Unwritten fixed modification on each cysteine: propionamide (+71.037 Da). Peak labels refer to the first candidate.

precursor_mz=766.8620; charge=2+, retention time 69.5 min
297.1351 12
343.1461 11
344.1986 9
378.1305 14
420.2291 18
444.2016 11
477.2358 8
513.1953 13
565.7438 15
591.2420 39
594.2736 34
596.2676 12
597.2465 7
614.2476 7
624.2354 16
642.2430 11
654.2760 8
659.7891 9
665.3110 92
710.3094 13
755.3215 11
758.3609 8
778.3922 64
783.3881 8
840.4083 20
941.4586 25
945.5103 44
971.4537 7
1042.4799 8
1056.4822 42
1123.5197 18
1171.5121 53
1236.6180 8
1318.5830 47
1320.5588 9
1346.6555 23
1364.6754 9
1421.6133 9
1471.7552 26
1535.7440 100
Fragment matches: 420.2291 -> y3 +CVK; 594.2736 -> y4 +C; 665.3110 -> y5 +A; 778.3922 -> y6 +I; 941.4586 -> y7 +Y; 1056.4822 -> y8 +D; 1171.5121 -> y9 +D; 1318.5830 -> y10 +F; 659.7891 -> y10++; 710.3094 -> y11++ +T; 477.2358 -> b4; 755.3215 -> b6 +DY; 344.1986 -> b3-H2O; 758.3609 -> p-NH3++; 378.1305 -> FDD internal
Proposed sequence: ITFDDYIACCVK 0.99
Modified residues: only the fixed ones; Elemental formula: C68H105N15O21S2; Calculated mass: 1531.7051 Da; Precursor error: +2.8 ppm; Bonds covered: 9 of 11; Neutral mass: 1531.709 Da; Order not shown by the fragments: C10-K12

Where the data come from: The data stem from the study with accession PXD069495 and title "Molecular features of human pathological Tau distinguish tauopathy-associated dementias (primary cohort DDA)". The sample was taken from Homo sapiens. Sample details: material: cerebral cortex; clinical group: chronic traumatic encephalopathy; extract: sarkosyl-insoluble fraction. Proteins were subjected to digestion with trypsin. Mass spectrometer used: timsTOF Pro.